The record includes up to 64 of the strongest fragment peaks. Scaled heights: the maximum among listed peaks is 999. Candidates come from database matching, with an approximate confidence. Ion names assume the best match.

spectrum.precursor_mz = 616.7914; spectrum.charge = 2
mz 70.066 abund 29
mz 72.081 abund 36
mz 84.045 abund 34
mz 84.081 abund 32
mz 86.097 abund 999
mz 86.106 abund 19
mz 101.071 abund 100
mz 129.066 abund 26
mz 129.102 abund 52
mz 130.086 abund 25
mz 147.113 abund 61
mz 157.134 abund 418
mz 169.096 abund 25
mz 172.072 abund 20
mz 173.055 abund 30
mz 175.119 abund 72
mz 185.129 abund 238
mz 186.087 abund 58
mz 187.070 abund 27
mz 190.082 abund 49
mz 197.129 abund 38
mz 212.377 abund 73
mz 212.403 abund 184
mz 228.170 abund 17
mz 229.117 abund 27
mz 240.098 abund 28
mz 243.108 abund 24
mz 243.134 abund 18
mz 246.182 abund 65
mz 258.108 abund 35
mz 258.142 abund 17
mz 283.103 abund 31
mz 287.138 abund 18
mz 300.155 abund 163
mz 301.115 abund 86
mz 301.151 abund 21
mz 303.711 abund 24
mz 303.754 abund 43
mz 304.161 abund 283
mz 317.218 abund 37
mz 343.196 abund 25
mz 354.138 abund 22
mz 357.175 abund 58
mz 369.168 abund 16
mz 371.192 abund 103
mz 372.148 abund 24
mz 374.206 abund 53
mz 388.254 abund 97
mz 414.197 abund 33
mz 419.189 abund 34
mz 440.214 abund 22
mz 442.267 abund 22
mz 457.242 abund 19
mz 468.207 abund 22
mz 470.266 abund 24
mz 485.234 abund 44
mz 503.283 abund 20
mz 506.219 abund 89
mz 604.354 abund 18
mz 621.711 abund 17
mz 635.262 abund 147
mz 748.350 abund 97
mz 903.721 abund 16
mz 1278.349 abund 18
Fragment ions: 175.119: y1; 304.161: y2; 419.189: y3; 506.219: y4; 635.262: y5; 748.350: y6; 185.129: b2; 300.155: b3; 357.175: b4; 485.234: b5; 287.138: y2-NH3; 468.207: b5-NH3; 157.134: a2; 457.242: a5; 173.055: int DG; 186.087: int GQ; 187.070: int AD; 243.134: int IE; 301.115: int DGQ; 371.192: int QIE; 372.148: int ADGQ; 414.197: int DGQI; 84.045: Imm-E-H2O; 86.097: Imm-L/I; 101.071: Imm-Q
Sequences that fit:
1. LADGQIESDER - 99%
Calculated monoisotopic mass: 1231.5681 Da; Mass error: +0.2 ppm; Matched intensity: 70%; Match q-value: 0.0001; Neutral mass: 1231.568 Da; Residues the ladder does not order: L1-A2

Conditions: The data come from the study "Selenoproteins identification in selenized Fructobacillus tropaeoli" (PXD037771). Taxon: Fructobacillus tropaeoli. The protease used was trypsin. Run on Q Exactive HF, fragmented with HCD.